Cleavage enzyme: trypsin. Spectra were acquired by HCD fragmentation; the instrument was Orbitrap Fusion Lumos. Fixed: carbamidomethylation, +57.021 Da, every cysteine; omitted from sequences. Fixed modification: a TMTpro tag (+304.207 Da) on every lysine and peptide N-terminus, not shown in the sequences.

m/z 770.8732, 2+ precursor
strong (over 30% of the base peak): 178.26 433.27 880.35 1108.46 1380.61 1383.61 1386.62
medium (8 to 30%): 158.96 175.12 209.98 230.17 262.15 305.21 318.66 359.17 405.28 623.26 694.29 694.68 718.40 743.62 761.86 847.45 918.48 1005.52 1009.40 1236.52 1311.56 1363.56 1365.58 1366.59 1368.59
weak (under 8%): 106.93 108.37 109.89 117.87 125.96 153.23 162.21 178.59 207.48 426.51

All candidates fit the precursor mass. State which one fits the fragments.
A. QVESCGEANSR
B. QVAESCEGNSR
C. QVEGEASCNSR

C.

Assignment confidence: secure, 99%
Annotated peaks: 175.12 (y1); 262.15 (y2); 305.21 (cleaved tag); 359.17 (y3-NH3); 405.28 (a1); 433.27 (b1); 623.26 (y5); 694.29 (y6); 718.40 (b4); 761.86 (prec-H2O^2); 847.45 (b5); 880.35 (y8); 918.48 (b6); 1005.52 (b7); 1009.40 (y9); 1108.46 (y10)